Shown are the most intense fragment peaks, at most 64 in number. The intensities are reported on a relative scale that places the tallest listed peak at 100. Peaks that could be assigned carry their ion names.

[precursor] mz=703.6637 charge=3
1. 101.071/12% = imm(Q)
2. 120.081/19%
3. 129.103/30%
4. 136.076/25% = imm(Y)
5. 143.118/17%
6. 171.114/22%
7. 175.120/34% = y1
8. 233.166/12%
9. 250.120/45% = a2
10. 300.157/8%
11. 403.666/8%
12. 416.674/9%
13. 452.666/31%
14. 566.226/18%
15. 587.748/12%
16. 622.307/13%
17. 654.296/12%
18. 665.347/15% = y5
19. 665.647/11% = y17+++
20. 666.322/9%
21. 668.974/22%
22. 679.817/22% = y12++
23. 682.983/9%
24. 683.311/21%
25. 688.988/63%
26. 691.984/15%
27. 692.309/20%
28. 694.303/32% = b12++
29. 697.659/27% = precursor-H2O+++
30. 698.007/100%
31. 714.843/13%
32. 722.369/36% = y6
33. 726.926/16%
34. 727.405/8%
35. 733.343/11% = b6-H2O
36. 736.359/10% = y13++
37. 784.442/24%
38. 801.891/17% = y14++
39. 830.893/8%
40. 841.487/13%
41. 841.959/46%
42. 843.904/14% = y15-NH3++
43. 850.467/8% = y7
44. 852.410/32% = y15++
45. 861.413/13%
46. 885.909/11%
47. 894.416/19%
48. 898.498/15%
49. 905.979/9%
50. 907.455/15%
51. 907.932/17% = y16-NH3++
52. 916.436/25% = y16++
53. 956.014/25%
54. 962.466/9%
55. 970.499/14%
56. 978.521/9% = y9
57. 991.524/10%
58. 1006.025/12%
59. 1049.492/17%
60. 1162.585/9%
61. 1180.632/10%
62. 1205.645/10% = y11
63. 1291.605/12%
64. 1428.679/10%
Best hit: NYQTMLDLNAGKGPVYMR plus a potassium ion in place of a proton (+37.956 Da), site not determined
Chance of being right: 0.90
Other possibilities: n/a
From protein: Adenylyl-sulfate reductase (DEACI_0465, A0A8S0XAH9)
Location: 301-318
Precursor neutral mass: 2107.969 Da

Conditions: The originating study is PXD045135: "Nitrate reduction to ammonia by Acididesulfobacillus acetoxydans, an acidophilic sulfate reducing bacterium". This sample is of Acididesulfobacillus acetoxydans origin. enzyme=trypsin. Measured on Orbitrap Exploris 480 (HCD).